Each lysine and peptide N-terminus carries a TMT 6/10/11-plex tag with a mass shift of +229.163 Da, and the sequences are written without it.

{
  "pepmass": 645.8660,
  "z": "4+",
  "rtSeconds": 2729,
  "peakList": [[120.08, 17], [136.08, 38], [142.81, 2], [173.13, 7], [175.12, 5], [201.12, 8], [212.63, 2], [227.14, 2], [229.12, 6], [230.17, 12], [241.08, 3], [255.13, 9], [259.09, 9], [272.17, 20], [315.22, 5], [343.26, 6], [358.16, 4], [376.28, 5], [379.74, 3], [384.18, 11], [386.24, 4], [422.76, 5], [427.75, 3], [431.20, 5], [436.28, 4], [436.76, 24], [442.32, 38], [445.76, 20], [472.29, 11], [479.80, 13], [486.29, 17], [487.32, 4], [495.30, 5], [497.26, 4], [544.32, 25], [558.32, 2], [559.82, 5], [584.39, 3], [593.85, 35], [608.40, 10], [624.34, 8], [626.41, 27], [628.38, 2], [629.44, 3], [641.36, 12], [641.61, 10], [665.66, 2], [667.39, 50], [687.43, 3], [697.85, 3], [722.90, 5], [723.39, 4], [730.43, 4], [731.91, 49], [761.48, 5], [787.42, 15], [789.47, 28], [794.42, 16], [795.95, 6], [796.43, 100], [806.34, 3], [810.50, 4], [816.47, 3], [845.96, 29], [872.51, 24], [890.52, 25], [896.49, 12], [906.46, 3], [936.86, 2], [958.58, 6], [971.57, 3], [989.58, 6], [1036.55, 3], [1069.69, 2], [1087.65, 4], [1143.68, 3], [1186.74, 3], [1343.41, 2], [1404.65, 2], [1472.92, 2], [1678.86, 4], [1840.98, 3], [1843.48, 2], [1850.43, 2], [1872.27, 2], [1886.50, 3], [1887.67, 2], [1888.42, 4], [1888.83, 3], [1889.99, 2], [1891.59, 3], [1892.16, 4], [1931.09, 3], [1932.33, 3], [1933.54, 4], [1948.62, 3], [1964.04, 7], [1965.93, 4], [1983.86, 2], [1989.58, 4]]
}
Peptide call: LVPSYTVEEFVESLEKPR
Match probability: 0.99
Calculated mass: 2579.4253 Da; Precursor mass error: +3.7 ppm; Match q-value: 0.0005; Observed mass: 2579.435 Da; Order not fixed by the main ion series: P3-S4
Peak identities: 175.12: y1; 272.17: y2; 315.22: y3(2+); 379.74: y4(2+); 436.28: y5(2+); 958.58: y6; 479.80: y6(2+); 544.32: y7(2+); 593.85: y8(2+); 667.39: y9(2+); 731.91: y10(2+); 796.43: y11(2+); 845.96: y12(2+); 896.49: y13(2+); 343.26: b1; 442.32: b2; 626.41: b4; 789.47: b5; 890.52: b6; 989.58: b7; 722.90: y10-18(2+); 723.39: y10-17(2+); 787.42: y11-18(2+); 608.40: b4-18; 872.51: b6-18; 971.57: b7-18; 761.48: a5; 641.36: precursor-18(4+); 641.61: precursor-17(4+); 173.13: internal TV-28; 201.12: internal TV; 229.12: internal VE; 241.08: internal EE-18; 259.09: internal EE; 358.16: internal VEE; 120.08: imm F; 136.08: imm Y; 230.17: tag ion

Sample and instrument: A single TMT-labelled proteomics run of an Erwinia sample, apparently testing acquisition settings (Top10 HCD, isolation width 2, stepped collision energy 45, 60 min gradient). Protein cleavage by trypsin. Which fragmentation method? HCD.